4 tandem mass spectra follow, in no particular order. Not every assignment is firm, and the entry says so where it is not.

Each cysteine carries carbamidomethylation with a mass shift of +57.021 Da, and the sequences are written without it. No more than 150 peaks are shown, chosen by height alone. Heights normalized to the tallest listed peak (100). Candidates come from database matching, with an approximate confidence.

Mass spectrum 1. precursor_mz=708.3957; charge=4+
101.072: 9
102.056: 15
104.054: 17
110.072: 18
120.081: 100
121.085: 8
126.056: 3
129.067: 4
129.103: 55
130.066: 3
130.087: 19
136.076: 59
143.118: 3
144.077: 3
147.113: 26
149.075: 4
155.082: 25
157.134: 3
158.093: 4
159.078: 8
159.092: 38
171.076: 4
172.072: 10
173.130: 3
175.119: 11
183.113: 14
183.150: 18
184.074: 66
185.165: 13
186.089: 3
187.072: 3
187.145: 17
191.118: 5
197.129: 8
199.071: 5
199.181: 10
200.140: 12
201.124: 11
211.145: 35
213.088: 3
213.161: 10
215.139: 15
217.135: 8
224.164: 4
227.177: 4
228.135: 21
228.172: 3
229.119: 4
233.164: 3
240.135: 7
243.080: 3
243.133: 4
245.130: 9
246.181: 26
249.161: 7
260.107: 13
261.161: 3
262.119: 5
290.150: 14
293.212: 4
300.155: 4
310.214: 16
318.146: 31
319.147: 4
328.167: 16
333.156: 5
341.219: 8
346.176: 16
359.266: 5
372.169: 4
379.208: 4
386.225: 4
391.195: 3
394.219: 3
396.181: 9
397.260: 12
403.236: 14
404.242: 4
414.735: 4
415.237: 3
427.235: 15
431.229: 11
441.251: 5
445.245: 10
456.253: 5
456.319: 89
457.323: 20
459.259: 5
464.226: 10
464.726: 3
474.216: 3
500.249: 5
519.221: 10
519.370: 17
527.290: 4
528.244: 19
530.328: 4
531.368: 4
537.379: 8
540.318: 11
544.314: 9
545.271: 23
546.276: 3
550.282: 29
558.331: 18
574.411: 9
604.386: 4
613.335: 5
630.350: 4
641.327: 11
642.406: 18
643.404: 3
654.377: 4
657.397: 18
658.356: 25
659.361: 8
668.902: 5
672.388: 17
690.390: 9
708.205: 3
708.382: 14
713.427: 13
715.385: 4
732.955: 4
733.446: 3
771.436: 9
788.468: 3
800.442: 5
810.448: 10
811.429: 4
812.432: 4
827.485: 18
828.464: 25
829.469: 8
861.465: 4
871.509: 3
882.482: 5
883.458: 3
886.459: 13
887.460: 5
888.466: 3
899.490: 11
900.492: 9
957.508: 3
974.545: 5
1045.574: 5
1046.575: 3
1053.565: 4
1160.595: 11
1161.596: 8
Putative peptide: LPFTVVNGAPGYINLLDAFNAWPLVK via the M+1 peak, probability 90%; alternatively LPFTVVNGAPGYIN[+0.9840]LLDAFNAWPLVK, probability 5%
The extra dalton could be deamidation or an isotope peak.
Chemical formula: C137H205N31O34
Calculated mass: 2828.5265 Da
Explained intensity: 66%
Cleavages seen: 18 of 25
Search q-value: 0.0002
Marked peaks (top candidate):
  120.081 imm. F
  456.319 y4
  136.076 imm. Y
  129.103 y1-H2O
  159.092 imm. W
  211.145 b2
  318.146 int. PGY
  246.181 y2
  147.113 y1
  658.356 int. PFTVVN
  828.464 b8
  155.082 int. PG
  545.271 int. PGYIN
  228.135 int. IN
  457.323 y4 M+1
  130.087 y1-NH3
  642.406 y5
  558.331 b5
  827.485 y7
  183.150 a2
  657.397 b6
  310.214 int. PLV
  346.176 int. PFT
  328.167 int. PFT-H2O
  183.113 int. TV-H2O
  713.427 y6
  185.165 int. LV-CO
  200.140 int. IN-CO
  540.318 b5-H2O
  431.229 int. PGYI
  1160.595 y10
  899.490 b9
  201.124 int. TV
  199.181 int. LL-CO
  172.072 int. NG
  213.161 int. LV
  445.245 int. PFTV
  810.448 b8-H2O
  101.072 int. GA-CO
  771.436 b7
  245.130 int. PF
  544.314 int. PFTVV
  900.492 b9 M+1
  659.361 int. PFTVVN M+1
  121.085 imm. F M+1
  829.469 b8 M+1
  1161.596 y10 M+1
  217.135 int. PF-CO
  341.219 int. INL
  159.078 int. DA-CO
  333.156 int. AFN
  359.266 y3
  882.482 b9-NH3
  459.259 b4
  262.119 int. FN
  441.251 b4-H2O
  974.545 y8
  1045.574 y9
  812.432 b8-NH3 M+1
  811.429 b8-NH3
  319.147 int. PGY M+1
  300.155 int. LDA
  372.169 int. NAW
  158.093 int. NA-CO
  227.177 int. LL
  129.067 int. GA
  229.119 int. LD
  1053.565 b11
  957.508 y8-NH3
  228.172 y2-H2O
  871.509 a9
  391.195 int. YIN
  186.089 int. NA
  643.404 y5 M+1
  144.077 int. NG-CO
  546.276 int. PGYIN M+1
  173.130 int. TV-CO
  1046.575 y9 M+1
  187.072 int. DA

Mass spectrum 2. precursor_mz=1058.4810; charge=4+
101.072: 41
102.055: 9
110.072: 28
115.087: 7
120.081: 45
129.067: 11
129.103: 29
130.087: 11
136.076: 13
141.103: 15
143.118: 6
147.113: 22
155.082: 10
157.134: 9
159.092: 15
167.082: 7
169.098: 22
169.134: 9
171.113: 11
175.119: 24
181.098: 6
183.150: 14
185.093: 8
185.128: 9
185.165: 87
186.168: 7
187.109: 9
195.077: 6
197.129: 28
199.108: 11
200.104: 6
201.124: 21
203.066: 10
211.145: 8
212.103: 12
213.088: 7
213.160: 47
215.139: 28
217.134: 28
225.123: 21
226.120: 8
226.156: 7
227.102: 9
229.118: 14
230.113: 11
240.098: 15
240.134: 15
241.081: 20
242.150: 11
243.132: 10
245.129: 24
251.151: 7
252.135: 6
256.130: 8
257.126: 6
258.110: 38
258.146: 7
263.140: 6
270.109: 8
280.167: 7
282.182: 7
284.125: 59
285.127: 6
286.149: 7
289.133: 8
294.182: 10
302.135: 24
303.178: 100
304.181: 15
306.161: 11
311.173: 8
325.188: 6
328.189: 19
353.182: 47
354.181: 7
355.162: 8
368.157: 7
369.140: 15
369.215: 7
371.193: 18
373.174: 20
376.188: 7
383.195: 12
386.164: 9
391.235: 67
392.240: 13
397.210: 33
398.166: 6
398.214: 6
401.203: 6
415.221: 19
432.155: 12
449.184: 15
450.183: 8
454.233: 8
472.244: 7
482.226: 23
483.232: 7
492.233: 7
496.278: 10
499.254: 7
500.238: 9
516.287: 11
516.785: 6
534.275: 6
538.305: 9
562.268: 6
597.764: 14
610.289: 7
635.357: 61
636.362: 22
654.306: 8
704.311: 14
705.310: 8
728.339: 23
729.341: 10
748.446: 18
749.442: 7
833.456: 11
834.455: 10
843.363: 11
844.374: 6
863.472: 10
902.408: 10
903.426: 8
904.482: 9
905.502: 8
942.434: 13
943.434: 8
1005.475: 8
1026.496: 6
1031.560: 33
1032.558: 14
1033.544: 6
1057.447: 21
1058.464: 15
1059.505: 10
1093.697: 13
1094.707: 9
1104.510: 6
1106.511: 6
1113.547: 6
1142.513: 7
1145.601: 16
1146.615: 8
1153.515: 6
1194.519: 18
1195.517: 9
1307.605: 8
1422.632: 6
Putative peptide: ELQEQIESQQIARS[+79.9663]PEPTATDDFLDLHDVDYFDQR via the M+2 peak, probability 40%; alternatively ELQEQIES[+79.9663]QQIARSPEPTATDDFLDLHDVDYFDQR via the M+2 peak, probability 30%; alternatively ELQEQIESQQIARSPEPT[+79.9663]ATDDFLDLHDVDYFDQR via the M+2 peak, probability 5%; alternatively ELQEQIESQQIARSPEPTAT[+79.9663]DDFLDLHDVDYFDQR via the M+2 peak, probability 5%
Too few site-determining ions to place the modification firmly.
Marked peaks (top candidate):
  303.178 y2
  353.182 b3-H2O
  120.081 imm. F
  101.072 imm. Q
  110.072 imm. H
  215.139 a2
  175.119 y1
  728.339 y5
  482.226 b4-H2O
  225.123 b2-H2O
  371.193 b3
  1194.519 y9
  304.181 y2 M+1
  597.764 y9++
  136.076 imm. Y
  942.434 y7
  843.363 y6
  729.341 y5 M+1
  243.132 b2
  1195.517 y9 M+1
  102.055 a1
  500.238 b4
  943.434 y7 M+1
  654.306 y10++
  1307.605 y10
  472.244 a4
  286.149 y2-NH3
  499.254 int. LQEQ
  483.232 b4-H2O M+1
  610.289 b5-H2O
  376.188 int. DFL
  844.374 y6 M+1
  1422.632 y11

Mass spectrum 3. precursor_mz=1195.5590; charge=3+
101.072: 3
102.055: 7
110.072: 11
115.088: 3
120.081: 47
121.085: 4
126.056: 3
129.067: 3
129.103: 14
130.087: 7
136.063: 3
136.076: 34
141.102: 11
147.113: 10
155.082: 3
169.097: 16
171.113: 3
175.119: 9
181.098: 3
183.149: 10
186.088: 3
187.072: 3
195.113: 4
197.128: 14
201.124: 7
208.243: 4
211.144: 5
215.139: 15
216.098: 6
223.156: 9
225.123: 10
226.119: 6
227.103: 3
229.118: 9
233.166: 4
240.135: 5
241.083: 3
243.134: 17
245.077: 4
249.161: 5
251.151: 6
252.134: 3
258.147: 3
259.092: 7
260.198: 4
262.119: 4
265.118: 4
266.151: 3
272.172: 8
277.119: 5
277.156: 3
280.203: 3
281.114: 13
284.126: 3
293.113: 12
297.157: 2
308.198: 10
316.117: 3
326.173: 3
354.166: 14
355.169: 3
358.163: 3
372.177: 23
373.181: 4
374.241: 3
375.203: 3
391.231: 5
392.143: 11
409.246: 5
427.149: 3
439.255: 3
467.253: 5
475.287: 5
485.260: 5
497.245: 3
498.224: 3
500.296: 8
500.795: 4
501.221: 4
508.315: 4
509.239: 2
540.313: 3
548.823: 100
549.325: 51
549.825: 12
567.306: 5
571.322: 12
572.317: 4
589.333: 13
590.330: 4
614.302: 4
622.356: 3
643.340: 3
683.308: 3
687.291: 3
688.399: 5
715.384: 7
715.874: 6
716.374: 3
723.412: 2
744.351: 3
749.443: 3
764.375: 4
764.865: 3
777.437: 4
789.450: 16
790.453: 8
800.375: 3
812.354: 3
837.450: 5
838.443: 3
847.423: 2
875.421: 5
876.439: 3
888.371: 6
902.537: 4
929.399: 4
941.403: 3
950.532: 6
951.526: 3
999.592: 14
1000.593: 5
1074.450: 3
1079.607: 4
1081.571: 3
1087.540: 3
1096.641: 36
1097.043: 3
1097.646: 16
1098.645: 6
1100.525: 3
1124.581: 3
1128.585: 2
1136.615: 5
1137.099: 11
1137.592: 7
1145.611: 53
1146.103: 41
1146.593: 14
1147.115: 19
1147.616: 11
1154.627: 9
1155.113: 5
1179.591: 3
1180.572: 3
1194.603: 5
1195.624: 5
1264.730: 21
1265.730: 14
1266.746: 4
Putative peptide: EIEIEEGELS[+79.9663]EGQFEDLYEPAPPITVNTNIK via the M+1 peak, probability 60%; alternatively EIEIEEGELSEGQFEDLY[+79.9663]EPAPPITVNTNIK via the M+1 peak, probability 35%
Too few site-determining ions to place the modification firmly.
Marked peaks (top candidate):
  548.823 y10++
  549.325 y10++ M+1
  120.081 imm. F
  1096.641 y10
  136.076 imm. Y
  372.177 b3
  1264.730 y12
  243.134 b2
  169.097 int. PA
  789.450 y7
  1097.646 y10 M+1
  215.139 a2
  129.103 y1-H2O
  1265.730 y12 M+1
  354.166 b3-H2O
  999.592 y9
  589.333 y5
  293.113 int. YE
  549.825 y10++ M+2
  571.322 y5-H2O
  392.143 int. FED
  141.102 int. PA-CO
  225.123 b2-H2O
  147.113 y1
  308.198 int. PPI
  183.149 int. PI-CO
  229.118 int. DL
  790.453 y7 M+1
  500.296 y9++
  102.055 a1
  259.092 int. EE
  201.124 int. TV
  130.087 y1-NH3
  1098.645 y10 M+2
  216.098 int. NT
  688.399 y6
  1000.593 y9 M+1
  277.119 int. FE
  211.144 int. PI
  409.246 int. PPIT
  467.253 b4-H2O
  249.161 int. LY-CO
  485.260 b4
  475.287 y4
  195.113 int. PP
  265.118 int. YE-CO
  260.198 y2
  500.795 y9++ M+1
  373.181 b3 M+1
  121.085 imm. F M+1
  902.537 y8
  508.315 int. PPITV
  1079.607 y10-NH3
  929.399 b8
  614.302 b5
  245.077 int. ED
  501.221 int. EIEE
  316.117 int. EEG
  187.072 int. EG
  101.072 imm. Q
  622.356 int. PPITVN
  277.156 int. LY
  358.163 int. EDL
  540.313 y10-NH3++
  186.088 int. GQ
  266.151 int. PAP
  241.083 int. EE-H2O
  1179.591 y21-NH3++
  355.169 b3-H2O M+1
  374.241 y3
  227.103 int. EP
  800.375 b7

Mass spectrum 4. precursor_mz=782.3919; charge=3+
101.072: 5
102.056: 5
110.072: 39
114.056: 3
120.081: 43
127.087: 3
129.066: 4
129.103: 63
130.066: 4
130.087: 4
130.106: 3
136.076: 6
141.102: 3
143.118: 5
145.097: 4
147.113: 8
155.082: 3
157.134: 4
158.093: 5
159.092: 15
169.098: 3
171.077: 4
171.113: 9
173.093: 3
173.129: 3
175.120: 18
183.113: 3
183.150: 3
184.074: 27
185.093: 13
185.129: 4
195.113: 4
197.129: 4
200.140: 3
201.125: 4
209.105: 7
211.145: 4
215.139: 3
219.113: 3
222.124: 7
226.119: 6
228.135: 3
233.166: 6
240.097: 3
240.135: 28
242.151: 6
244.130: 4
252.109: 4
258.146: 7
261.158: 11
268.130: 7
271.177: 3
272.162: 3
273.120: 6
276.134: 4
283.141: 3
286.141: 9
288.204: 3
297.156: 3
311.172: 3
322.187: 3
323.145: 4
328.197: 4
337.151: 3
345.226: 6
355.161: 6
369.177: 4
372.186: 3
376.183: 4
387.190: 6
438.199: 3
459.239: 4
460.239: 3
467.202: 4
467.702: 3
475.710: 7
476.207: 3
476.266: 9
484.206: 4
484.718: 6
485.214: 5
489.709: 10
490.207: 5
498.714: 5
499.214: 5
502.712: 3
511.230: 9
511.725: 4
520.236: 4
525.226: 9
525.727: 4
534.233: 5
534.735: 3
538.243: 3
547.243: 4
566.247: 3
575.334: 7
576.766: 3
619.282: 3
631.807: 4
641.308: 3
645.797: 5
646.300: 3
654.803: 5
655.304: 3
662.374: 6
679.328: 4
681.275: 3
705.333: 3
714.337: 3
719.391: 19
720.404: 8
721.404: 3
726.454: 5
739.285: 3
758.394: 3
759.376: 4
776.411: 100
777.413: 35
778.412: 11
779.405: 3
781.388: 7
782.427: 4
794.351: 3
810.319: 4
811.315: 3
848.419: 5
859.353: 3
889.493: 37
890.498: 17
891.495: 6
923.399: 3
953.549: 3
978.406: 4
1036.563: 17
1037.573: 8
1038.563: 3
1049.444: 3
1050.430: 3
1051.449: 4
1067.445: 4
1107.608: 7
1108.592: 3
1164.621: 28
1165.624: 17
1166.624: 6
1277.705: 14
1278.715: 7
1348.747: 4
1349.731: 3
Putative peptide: EKEDGWNHAIGAFLGGSVMGLR via the M+1 peak, probability 99%
Chemical formula: C103H158N30O31S
Calculated mass: 2343.1430 Da
Explained intensity: 64%
Cleavages seen: 17 of 21
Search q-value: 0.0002
Marked peaks:
  776.411 y8
  120.081 imm. F
  110.072 imm. H
  889.493 y9
  777.413 y8 M+1
  240.135 b2-H2O
  1164.621 y12
  719.391 y7
  175.120 y1
  1165.624 y12 M+1
  890.498 y9 M+1
  1036.563 y10
  159.092 imm. W
  1277.705 y13
  185.093 b3-H2O++
  778.412 y8 M+2
  489.709 b8-H2O++
  476.266 y4
  525.226 b9-H2O++
  171.113 int. IG
  1037.573 y10 M+1
  209.105 int. HA
  1278.715 y13 M+1
  258.146 b2
  1107.608 y11
  575.334 y5
  662.374 y6
  242.151 int. AIG
  1166.624 y12 M+2
  345.226 y3
  387.190 b3
  226.119 int. GSV-H2O
  891.495 y9 M+2
  143.118 int. IG-CO
  490.207 b8-H2O++ M+1
  654.803 b12++
  534.233 b9++
  101.072 int. GA-CO
  645.797 b12-H2O++
  498.714 b8++
  102.056 a1
  158.093 y1-NH3
  499.214 b8++ M+1
  157.134 int. AI-CO
  276.134 int. GAF
  1348.747 y14
  323.145 int. NHA
  369.177 b3-H2O
  129.066 int. GA
  525.727 b9-H2O++ M+1
  252.109 int. NH
  185.129 int. AI
  1067.445 b9
  459.239 y4-NH3
  244.130 int. GSV
  978.406 b8-H2O
  484.206 b4-H2O
  328.197 y3-NH3
  759.376 y8-NH3
  619.282 b11++
  1049.444 b9-H2O
  534.735 b9++ M+1
  271.177 y2-NH3
  655.304 b12++ M+1
  758.394 y8-H2O
  219.113 int. AF
  228.135 int. LGG
  859.353 b7
  288.204 y2
  646.300 b12-H2O++ M+1
  1050.430 b9-NH3
  322.187 int. HAI

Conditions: The sample was taken from Neurospora crassa. The sample was digested using trypsin. The experiment used Q Exactive as its mass spectrometer.